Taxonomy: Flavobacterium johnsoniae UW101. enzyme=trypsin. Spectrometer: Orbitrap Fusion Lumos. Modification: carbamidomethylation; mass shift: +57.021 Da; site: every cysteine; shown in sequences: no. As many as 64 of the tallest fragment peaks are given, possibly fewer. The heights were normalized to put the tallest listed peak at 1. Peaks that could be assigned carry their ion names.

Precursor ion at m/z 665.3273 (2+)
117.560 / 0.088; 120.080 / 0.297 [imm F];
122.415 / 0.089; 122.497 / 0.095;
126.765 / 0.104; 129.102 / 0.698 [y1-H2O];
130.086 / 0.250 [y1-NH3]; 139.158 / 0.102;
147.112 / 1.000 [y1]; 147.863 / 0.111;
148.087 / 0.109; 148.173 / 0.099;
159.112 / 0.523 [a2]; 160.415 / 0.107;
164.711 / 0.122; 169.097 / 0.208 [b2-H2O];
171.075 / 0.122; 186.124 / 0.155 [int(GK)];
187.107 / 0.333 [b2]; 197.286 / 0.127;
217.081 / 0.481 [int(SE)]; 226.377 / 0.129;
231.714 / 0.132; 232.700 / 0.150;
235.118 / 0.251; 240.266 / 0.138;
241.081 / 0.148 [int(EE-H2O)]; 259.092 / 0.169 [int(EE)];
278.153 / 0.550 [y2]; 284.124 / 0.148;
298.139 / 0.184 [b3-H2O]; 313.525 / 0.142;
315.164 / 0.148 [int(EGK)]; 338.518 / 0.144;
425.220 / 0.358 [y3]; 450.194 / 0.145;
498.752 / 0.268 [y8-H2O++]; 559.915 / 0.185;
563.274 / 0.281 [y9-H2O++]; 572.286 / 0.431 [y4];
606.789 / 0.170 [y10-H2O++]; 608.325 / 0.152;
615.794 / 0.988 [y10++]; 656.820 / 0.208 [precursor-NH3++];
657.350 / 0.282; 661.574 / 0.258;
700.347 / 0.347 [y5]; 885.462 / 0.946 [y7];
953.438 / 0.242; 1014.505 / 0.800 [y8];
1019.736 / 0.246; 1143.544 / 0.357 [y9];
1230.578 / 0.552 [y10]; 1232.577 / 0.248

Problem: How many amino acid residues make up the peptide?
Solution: It contains 11 residues.

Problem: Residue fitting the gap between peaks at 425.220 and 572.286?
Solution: Gap of 147.066 observed, consistent with residue mass 147.068 for phenylalanine (F).

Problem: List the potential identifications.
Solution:
1) VSEEGKQFFMK (confident, 99%)

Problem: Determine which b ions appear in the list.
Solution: b2.